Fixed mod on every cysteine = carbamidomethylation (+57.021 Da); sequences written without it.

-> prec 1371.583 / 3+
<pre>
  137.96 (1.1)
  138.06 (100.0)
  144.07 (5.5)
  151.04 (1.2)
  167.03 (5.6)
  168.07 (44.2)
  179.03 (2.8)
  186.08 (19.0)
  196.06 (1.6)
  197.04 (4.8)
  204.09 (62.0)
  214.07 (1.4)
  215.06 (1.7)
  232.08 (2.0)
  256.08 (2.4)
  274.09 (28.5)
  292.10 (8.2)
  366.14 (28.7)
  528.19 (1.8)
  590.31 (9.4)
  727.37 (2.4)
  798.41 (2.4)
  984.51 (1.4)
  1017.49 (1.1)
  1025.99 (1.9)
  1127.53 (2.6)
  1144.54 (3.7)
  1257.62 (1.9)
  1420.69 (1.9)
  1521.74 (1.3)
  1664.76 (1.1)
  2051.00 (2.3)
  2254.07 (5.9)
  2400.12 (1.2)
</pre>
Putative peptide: SSLN[+2059.7349]QTYICSVAHPASSTK via the M+2 peak (strong, 90%)
Formula: C165H268N30O88S | From protein: Immunoglobulin heavy constant mu (IGHM, H9GZQ9) | Residues: 203-221 | Species: Equus caballus | Observed mass: 4111.727 Da (M+2 peak)
Assignments:
m/z 590.31: y6
m/z 727.37: y7
m/z 798.41: y8
m/z 984.51: y10
m/z 1144.54: y11
m/z 1257.62: y12
m/z 1420.69: y13
m/z 1521.74: y14
m/z 138.06: HexNAc fragment
m/z 144.07: HexNAc fragment
m/z 168.07: HexNAc-2H2O
m/z 186.08: HexNAc-H2O
m/z 204.09: HexNAc
m/z 274.09: NeuAc-H2O
m/z 292.10: NeuAc
m/z 366.14: HexHexNAc
m/z 528.19: Hex2HexNAc
m/z 1025.99: Y0 2+
m/z 2051.00: Y0
m/z 2254.07: Y1
m/z 2400.12: Y1+Fuc

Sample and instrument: Source species: Equus caballus. The sample: material: dental pulp of cheek tooth; extract: guanidine hydrochloride extract. Proteins were cut into peptides with trypsin. The mass spectrometer used for acquisition was Q Exactive HF.